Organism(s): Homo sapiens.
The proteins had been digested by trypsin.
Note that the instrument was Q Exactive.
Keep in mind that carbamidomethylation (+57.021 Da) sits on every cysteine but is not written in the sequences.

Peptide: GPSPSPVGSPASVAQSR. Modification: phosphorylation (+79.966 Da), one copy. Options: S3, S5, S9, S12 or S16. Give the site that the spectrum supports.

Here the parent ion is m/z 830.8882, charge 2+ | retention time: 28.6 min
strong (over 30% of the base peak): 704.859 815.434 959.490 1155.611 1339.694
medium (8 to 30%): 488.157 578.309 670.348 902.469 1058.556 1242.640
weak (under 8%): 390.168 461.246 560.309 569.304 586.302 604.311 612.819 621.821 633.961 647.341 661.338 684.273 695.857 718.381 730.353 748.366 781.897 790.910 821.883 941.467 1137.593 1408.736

On the basis of y14²⁺ at 670.348, y13 at 1242.640 and y14 at 1339.694, the site that fits is S3, not S5. Judged by y10 at 959.490, y12 at 1155.611 and y14 at 1339.694, the fit is to S3 and not to S9. Checked against y8 at 815.434, y10 at 959.490 and y12 at 1155.611: S3 fits, no fit for S12. Assigned site S3: GPS[+79.9663]PSPVGSPASVAQSR.

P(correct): 99%
What each peak is: 461.246 y4, 488.157 b5-H2O, 560.309 y5, 569.304 y12-H2O²⁺, 578.309 y12²⁺, 604.311 b7-H3PO4, 612.819 y13-H2O²⁺, 621.821 y13²⁺, 647.341 y6, 670.348 y14²⁺, 684.273 b7-H2O, 704.859 y15-H3PO4²⁺, 718.381 y7, 748.366 b9-H3PO4, 781.897 prec-H3PO4²⁺, 815.434 y8, 821.883 prec-H2O²⁺, 902.469 y9, 941.467 y10-H2O, 959.490 y10, 1058.556 y11, 1137.593 y12-H2O, 1155.611 y12, 1242.640 y13, 1339.694 y14